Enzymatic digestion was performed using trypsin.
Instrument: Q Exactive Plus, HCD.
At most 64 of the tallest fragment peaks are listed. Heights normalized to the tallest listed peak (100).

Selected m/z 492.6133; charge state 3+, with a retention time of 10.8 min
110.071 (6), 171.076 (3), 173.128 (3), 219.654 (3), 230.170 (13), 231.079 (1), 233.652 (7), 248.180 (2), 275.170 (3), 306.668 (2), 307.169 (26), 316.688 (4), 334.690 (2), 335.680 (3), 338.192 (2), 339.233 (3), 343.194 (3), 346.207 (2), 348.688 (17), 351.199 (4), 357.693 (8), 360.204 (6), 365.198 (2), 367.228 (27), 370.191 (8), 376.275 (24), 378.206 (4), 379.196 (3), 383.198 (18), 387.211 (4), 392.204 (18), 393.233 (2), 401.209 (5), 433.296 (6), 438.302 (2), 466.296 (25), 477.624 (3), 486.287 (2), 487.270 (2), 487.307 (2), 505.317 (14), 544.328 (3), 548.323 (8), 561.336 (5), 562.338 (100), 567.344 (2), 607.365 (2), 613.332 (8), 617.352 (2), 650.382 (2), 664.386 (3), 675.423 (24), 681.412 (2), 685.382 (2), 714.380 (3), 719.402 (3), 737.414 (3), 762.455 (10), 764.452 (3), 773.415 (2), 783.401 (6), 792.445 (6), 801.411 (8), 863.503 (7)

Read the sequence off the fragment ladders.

A precursor at m/z 492.6133 with charge 3+ means a neutral mass of 1474.818 Da.

y series read C-terminus first; origin at water plus a proton (19.018):
y1 376.275: +357.257 = K(+229.16)
y2 505.317: +129.042 = E
y3 562.338: +57.021 = G
y4 675.423: +113.085 = L/I
y5 762.455: +87.032 = S
y6 863.503: +101.048 = T
How far from the last y ion to MH+? 612.32 = residues left unassigned

In the b series, reading runs from the N-terminus and begins at a proton (1.007):
b1 367.228: +366.221 = H with the terminal +229.16
b2 466.296: +99.068 = V
b3 613.332: +147.036 = M(+15.99)
b4 714.380: +101.048 = T
b5 801.411: +87.031 = S

The matched peptide reads [+229.1629]-HVM[+15.9949]TSIGEK[+229.1629] and has a calculated mass of 1474.822 Da. These steps cannot tell L from I.

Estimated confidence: 0.99
Explained peaks: 562.338: y_3; 367.228: b_1; 307.169: b_3²⁺; 466.296: b_2; 376.275: y_1; 675.423: y_4; 392.204: b_5-H2O²⁺; 348.688: b_4-H2O²⁺; 505.317: y_2; 230.170: intact tag; 762.455: y_5; 357.693: b_4²⁺; 613.332: b_3; 801.411: b_5; 233.652: b_2²⁺; 863.503: y_6; 783.401: b_5-H2O; 110.071: immonium H; 401.209: b_5²⁺; 544.328: y_3-H2O; 339.233: a_1; 737.414: b_5-CH4SO; 714.380: b_4; 438.302: a_2; 487.307: y_2-H2O; 773.415: a_5; 650.382: b_4-CH4SO